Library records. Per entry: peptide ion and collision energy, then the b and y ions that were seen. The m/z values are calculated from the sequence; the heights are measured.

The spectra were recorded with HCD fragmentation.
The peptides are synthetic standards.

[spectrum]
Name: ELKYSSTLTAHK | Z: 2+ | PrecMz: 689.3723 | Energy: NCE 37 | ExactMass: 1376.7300
	147.113 41 "y(1)"
	284.172 98 "y(2)"
	355.209 36 "y(3)"
	456.257 38 "y(4)"
	504.261 9 "y(9)++"
	534.292 25 "b(4)"
	568.309 23 "y(10)++"
	569.341 11 "y(5)"
	757.420 28 "y(7)"
	844.452 92 "y(8)"
	1007.516 100 "y(9)"
	1135.611 25 "y(10)"

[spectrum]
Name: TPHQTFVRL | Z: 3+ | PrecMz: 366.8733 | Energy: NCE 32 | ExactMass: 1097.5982
	132.102 4 "y(1)"
	199.108 2 "b(2)"
	232.616 2 "b(4)++"
	267.674 2 "y(4)++"
	288.203 28 "y(2)"
	336.167 12 "b(3)"
	387.271 90 "y(3)"
	450.756 47 "y(7)++"
	464.225 9 "b(4)"
	499.283 7 "y(8)++"
	534.340 60 "y(4)"
	565.273 4 "b(5)"
	635.388 64 "y(5)"
	763.446 100 "y(6)"
	900.505 14 "y(7)"

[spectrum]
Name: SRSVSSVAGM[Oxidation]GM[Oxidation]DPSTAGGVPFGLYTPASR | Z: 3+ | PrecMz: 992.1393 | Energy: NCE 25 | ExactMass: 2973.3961
	175.119 2 "y(1)"
	244.140 1 "b(2)"
	262.151 1 "y(2)"
	430.241 17 "y(4)"
	517.273 4 "b(5)"
	531.289 10 "y(5)"
	554.793 54 "y(10)++"
	604.305 4 "b(6)"
	604.327 4 "y(11)++"
	649.279 3 "b(13)++"
	661.349 1 "y(13)++"
	694.352 13 "y(6)"
	697.806 1 "b(14)++"
	703.373 11 "b(7)"
	741.322 1 "b(15)++"
	774.410 11 "b(8)"
	791.845 2 "b(16)++"
	807.436 4 "y(7)"
	827.364 6 "b(17)++"
	831.432 1 "b(9)"
	839.433 5 "y(17)++"
	855.875 2 "b(18)++"
	864.457 15 "y(8)"
	884.385 18 "b(19)++"
	933.920 17 "b(20)++"
	978.467 5 "b(10)"
	1011.526 6 "y(9)"
	1035.489 2 "b(11)"
	1101.004 2 "y(22)++"
	1108.579 100 "y(10)"
	1136.522 1 "y(23)++"
	1182.524 3 "b(12)"
	1207.647 2 "y(11)"
	1264.668 3 "y(12)"
	1297.551 11 "b(13)"
	1321.690 12 "y(13)"
	1392.727 4 "y(14)"
	1493.775 2 "y(15)"
	1653.721 2 "b(17)"
	1677.859 2 "y(17)"
	1767.764 1 "b(19)"
	1866.832 6 "b(20)"

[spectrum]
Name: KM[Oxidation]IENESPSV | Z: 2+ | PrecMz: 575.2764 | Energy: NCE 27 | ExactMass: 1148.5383
	118.086 4 "y(1)"
	205.118 8 "y(2)"
	276.138 2 "b(2)"
	302.171 100 "y(3)"
	381.179 3 "b(6)++"
	389.203 11 "y(4)"
	424.695 5 "b(7)++"
	473.221 4 "b(8)++"
	516.737 5 "b(9)++"
	518.264 5 "b(4)"
	632.307 4 "b(5)"
	761.350 18 "b(6)"
	848.382 84 "b(7)"
	1032.467 9 "b(9)"